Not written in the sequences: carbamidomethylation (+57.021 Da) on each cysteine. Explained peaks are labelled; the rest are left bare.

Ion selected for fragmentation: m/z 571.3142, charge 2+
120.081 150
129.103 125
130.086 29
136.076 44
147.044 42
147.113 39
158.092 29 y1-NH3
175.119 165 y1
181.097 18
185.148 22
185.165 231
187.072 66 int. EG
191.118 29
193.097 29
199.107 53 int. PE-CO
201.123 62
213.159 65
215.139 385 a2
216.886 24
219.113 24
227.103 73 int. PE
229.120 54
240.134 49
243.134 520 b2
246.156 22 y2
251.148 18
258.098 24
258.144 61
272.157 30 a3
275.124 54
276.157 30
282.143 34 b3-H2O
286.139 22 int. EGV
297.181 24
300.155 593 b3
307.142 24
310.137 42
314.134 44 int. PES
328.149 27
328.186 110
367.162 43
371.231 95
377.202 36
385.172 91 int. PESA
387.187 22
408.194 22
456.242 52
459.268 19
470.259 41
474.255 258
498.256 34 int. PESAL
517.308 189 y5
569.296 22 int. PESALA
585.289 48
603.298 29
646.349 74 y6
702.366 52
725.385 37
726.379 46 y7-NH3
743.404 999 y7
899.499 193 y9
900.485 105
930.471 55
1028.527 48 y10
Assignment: IEGVPESALAR
Confidence: 0.99
Chemical formula: C49H84N14O17 | Precursor error: -0.0 ppm
Probable co-eluting peptide: LVDIVEPTEK (2+, m/z 571.82): y1 147.113, b2 213.159, y2 276.157, b3 328.186, y3 377.202, y4 474.255, y5 603.298, y6 702.366, y8 930.471

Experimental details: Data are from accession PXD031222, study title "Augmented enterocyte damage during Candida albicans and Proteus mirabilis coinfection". Species listed for the study: Candida albicans and Proteus mirabilis HI4320. Experimental condition: strain: HI4320; medium: KBM cell culture medium; treatment: none (unconditioned medium); time: 5 h. For digestion, trypsin was used. Spectra from Q Exactive HF.